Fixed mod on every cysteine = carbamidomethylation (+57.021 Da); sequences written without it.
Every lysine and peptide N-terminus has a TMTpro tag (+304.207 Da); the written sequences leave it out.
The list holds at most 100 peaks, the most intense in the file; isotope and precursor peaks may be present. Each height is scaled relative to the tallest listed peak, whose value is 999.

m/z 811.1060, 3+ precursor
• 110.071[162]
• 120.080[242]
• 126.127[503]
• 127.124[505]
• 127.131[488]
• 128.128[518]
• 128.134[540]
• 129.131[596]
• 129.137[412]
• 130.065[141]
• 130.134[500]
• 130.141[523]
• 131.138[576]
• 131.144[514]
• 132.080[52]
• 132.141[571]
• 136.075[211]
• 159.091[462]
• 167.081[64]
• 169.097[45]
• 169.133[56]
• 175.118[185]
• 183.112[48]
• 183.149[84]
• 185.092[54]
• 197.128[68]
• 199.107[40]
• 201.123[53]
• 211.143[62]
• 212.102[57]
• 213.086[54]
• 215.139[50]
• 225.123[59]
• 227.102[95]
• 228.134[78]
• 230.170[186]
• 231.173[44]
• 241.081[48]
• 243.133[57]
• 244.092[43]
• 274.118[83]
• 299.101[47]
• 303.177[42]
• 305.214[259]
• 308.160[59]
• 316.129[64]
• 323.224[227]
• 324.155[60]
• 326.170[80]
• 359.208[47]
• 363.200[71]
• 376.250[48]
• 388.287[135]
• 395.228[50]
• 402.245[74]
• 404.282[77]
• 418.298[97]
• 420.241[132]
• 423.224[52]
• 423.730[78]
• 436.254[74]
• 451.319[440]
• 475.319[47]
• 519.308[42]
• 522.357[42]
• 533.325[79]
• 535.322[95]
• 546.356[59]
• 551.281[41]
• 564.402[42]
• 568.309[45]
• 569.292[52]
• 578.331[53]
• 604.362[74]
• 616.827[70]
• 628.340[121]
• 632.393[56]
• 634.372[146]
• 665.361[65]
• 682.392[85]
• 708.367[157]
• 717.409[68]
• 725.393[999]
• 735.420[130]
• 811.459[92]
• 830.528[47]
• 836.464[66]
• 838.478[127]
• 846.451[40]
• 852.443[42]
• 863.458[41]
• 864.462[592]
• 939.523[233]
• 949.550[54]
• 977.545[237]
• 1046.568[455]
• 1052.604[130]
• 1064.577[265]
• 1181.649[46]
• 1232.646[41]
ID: DLTTELSWELTIPPEVQR [99%]
Modifications: only the fixed ones | Matched intensity: 77% | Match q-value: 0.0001 | Protein: ER membrane protein complex subunit 1 (Emc1, Q8C7X2) | Precursor neutral mass: 2430.296 Da
Peak assignments: 126.127 (reporter); 127.124 (reporter); 127.131 (reporter); 128.128 (reporter); 128.134 (reporter); 129.131 (reporter); 129.137 (reporter); 130.134 (reporter); 130.141 (reporter); 131.138 (reporter); 131.144 (reporter); 132.141 (reporter); 159.091 (immonium W); 175.118 (y1); 183.112 (LS-18 internal); 183.149 (IP-28 internal); 197.128 (LT-18 internal); 199.107 (PE-28 internal); 201.123 (LS internal); 211.143 (IP internal); 215.139 (LT internal); 225.123 (EL-18 internal); 227.102 (PE internal); 228.134 (VQ internal); 243.133 (EL internal); 274.118 (SW internal); 303.177 (y2); 305.214 (whole tag); 308.160 (PEV-18 internal); 316.129 (WE internal); 324.155 (PPE internal); 326.170 (PEV internal); 363.200 (y6^2); 402.245 (y3); 420.241 (b1); 423.224 (PPEV internal); 533.325 (b2); 551.281 (PPEVQ internal); 628.340 (y5); 634.372 (b3); 708.367 (y6-17); 717.409 (b4-18); 725.393 (y6); 735.420 (b4); 836.464 (a5); 838.478 (y7); 846.451 (b5-18); 864.462 (b5); 939.523 (y8); 949.550 (a6); 977.545 (b6); 1046.568 (b7-18); 1052.604 (y9); 1064.577 (b7); 1181.649 (y10); 1232.646 (b8-18)

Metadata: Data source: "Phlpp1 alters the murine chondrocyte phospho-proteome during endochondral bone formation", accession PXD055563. The biological material was derived from Mus musculus. Experimental condition: material: chondrocytes; extract: total protein (unenriched); fraction: 12. Digestion was done with trypsin. MS used: Orbitrap Fusion Lumos.